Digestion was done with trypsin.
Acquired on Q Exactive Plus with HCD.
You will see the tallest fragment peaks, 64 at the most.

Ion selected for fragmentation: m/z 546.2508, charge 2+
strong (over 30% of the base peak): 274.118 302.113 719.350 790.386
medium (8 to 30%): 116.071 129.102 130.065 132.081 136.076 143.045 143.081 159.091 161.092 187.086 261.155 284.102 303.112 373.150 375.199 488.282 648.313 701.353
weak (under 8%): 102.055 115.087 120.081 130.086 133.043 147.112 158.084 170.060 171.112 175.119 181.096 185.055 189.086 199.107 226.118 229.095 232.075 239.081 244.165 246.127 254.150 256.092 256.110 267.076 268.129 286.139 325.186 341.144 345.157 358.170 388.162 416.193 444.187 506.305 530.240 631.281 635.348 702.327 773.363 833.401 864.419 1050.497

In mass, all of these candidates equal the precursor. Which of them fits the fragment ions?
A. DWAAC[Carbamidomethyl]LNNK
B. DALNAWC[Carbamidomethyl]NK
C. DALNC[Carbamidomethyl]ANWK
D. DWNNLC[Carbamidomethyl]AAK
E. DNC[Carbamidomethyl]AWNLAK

The peptide is DWAAC[Carbamidomethyl]LNNK (A).

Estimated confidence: 99%
Assigned peaks: a2 274.118, y7 790.386, b2 302.113, y6 719.350, b2-H2O 284.102, y5 648.313, y3 375.199, b3 373.150, internal-AAC[Carbamidomethyl] 303.112, Imm-W 159.091, y4 488.282, y1-H2O 129.102, y2 261.155, internal-AA 143.081, y1 147.112, y3-NH3 358.170, y7-NH3 773.363, y6-NH3 702.327, Imm-C(cam) 133.043, internal-AC[Carbamidomethyl] 232.075, y5-NH3 631.281, a3 345.157, b4 444.187, y1-NH3 130.086, a4 416.193, internal-C[Carbamidomethyl]LN 388.162, internal-AA-CO 115.087
Looks chimeric with: STPTSIWYGEDRPK/3 at m/z 546.27, with b2 189.086, y2 244.165, b3 286.139, y6 701.353, y7 864.419, y8 1050.497